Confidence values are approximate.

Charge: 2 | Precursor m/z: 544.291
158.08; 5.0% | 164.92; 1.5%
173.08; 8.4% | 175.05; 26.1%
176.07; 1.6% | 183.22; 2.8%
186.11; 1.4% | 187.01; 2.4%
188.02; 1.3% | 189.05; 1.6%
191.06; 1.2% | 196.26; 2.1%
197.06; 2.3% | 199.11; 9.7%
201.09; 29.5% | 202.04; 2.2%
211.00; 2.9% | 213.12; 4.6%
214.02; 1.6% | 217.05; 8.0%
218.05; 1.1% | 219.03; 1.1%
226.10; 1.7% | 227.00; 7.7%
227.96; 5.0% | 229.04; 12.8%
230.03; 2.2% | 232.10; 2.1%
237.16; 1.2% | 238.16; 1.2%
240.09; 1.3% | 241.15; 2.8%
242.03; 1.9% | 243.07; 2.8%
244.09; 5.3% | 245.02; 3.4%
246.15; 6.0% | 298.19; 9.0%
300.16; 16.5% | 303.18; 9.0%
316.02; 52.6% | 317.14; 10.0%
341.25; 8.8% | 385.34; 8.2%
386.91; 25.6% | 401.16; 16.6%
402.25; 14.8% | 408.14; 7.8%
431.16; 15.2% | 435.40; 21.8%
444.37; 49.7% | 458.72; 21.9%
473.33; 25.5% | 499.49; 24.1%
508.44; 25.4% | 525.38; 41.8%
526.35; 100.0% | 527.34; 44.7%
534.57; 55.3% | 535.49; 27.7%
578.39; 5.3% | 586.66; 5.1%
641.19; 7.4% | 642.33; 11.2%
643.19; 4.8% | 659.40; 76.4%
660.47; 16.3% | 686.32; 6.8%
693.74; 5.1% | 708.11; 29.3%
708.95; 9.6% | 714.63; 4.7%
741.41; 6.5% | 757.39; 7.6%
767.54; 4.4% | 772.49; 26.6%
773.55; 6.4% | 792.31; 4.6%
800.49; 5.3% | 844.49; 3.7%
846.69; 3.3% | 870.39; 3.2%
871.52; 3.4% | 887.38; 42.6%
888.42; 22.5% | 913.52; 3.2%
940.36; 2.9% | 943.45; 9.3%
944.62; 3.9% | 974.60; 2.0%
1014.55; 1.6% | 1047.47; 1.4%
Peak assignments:
158.08 → y1-NH3
173.08 → a2
175.05 → y1
201.09 → b2
298.19 → b3-H2O
303.18 → y2
316.02 → b3
385.34 → y3-NH3
386.91 → y7++
401.16 → a4
402.25 → y3
435.40 → y8-H2O++
444.37 → y8++
473.33 → y4
642.33 → y6-NH3
643.19 → y6-NH3 isotope
659.40 → y6
660.47 → y6 isotope
686.32 → b7
757.39 → a8
772.49 → y7
773.55 → y7 isotope
870.39 → y8-NH3
887.38 → y8
888.42 → y8 isotope
913.52 → b9
Suggested sequence: AEDIDAAVKR
Estimated confidence: 0.99
Modifications: none
Theoretical neutral mass: 1086.5669 Da
Share of listed intensity explained: 46%
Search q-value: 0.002
Cleavage: one end was not made by the enzyme
Residues the ladder does not order: A1-E2, D5-A6

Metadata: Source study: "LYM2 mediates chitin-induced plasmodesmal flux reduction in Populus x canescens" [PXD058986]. Species: Populus tremula x Populus alba. Recorded for this sample: strain: INRA 717-1B4; material: leaf; extract: chitin bead affinity pull-down, SDS-PAGE gel slice in-gel tryptic digest. Cleavage enzyme: trypsin. The mass spectrometer used for acquisition was LTQ Orbitrap Velos. Fragment tolerance: 0.5 m/z.